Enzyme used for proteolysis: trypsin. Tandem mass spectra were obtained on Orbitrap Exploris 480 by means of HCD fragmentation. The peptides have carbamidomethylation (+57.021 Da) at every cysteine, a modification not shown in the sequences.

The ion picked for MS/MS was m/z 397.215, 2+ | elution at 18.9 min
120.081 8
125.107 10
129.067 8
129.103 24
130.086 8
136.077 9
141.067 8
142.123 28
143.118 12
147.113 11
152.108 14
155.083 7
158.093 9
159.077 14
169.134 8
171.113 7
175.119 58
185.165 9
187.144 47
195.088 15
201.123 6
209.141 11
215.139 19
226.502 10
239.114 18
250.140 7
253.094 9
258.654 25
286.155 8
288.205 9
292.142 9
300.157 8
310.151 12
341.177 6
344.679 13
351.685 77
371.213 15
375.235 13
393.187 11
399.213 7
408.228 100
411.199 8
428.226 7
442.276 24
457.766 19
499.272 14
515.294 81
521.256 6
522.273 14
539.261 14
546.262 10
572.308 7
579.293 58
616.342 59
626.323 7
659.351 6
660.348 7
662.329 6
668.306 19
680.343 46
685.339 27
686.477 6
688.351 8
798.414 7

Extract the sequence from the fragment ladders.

The 2+ precursor ion, m/z 397.215, has neutral mass 792.415 Da.

y series, C-terminal end first, starting from the mass of water plus a proton (19.018):
y1 175.119: +156.101 = R
y2 288.205: +113.086 = L/I
y3 375.235: +87.030 = S
y4 522.273: +147.038 = M(+15.99)
y5 579.293: +57.020 = G
y6 680.343: +101.050 = T
Final y -> MH+: 113.08 = L/I

Peptide matched to the spectrum: LTGM(ox)SLR, computed mass 792.416 Da. Caveat: nothing in these steps tells L from I.

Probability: 0.99
Assignments:
m/z 175.119: y1 +R
m/z 288.205: y2 +L
m/z 375.235: y3 +S
m/z 522.273: y4 +M(ox)
m/z 579.293: y5 +G
m/z 680.343: y6 +T
m/z 215.139: b2 +LT
m/z 158.093: y1-NH3
m/z 515.294: y5-CH4SO
m/z 616.342: y6-CH4SO
m/z 662.329: y6-H2O
m/z 187.144: a2